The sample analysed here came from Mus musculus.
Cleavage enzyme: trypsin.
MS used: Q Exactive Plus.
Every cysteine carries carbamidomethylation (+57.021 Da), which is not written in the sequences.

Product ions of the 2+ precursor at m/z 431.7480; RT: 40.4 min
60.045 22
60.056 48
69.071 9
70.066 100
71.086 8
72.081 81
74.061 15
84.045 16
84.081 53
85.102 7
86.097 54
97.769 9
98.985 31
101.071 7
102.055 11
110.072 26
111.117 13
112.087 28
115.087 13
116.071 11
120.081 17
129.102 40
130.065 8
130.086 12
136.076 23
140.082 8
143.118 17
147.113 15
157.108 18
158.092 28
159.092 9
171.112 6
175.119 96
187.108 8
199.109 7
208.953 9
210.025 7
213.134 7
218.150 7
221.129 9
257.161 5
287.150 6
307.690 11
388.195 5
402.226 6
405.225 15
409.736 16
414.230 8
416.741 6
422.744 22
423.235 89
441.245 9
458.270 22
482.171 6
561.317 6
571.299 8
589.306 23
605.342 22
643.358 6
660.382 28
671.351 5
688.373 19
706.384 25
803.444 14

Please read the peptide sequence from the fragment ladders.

A neutral mass of 861.481 Da follows from the precursor at m/z 431.7480 with charge 2+.

y ions, from the C-terminus, starting at water plus a proton (19.018):
y1 175.119: +156.101 = R
y? 458.270: +283.151 = possibly P + W (order not shown)
y? 605.342: +147.072 = F
y? 706.384: +101.042 = T
MH+ minus the last y ion: 156.10 = R

b ladder (N-terminus first), start = proton (1.007):
b? 405.225: +404.218 = a gap, left open
b? 589.306: +184.081 = possibly P + S (order not shown)
b? 688.373: +99.067 = V
From the end of the b ladder to the whole peptide (MH+, less water): 156.11 = R

Sequence with mass gaps: RTF<184.081>VR.

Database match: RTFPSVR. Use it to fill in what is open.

184.081: PS, 184.085 by calculation
The peptide's calculated mass is 861.482 Da.

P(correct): 99%
Explained peaks: 60.045 is imm(S), 70.066 is imm(P), 72.081 is imm(V), 74.061 is imm(T), 112.087 is imm(R-NH3), 120.081 is imm(F), 157.108 is y(1)-H2O, 158.092 is y(1)-NH3, 175.119 is y(1), 187.108 is internal-SV, 221.129 is y(4)-NH3(2+), 257.161 is y(2)-NH3, 388.195 is b(3)-NH3, 405.225 is b(3), 422.744 is parent-H2O(2+), 423.235 is parent-NH3(2+), 441.245 is y(4)-NH3, 458.270 is y(4), 571.299 is b(5)-H2O, 589.306 is b(5), 605.342 is y(5), 660.382 is a(6), 671.351 is b(6)-NH3, 688.373 is b(6), 706.384 is y(6)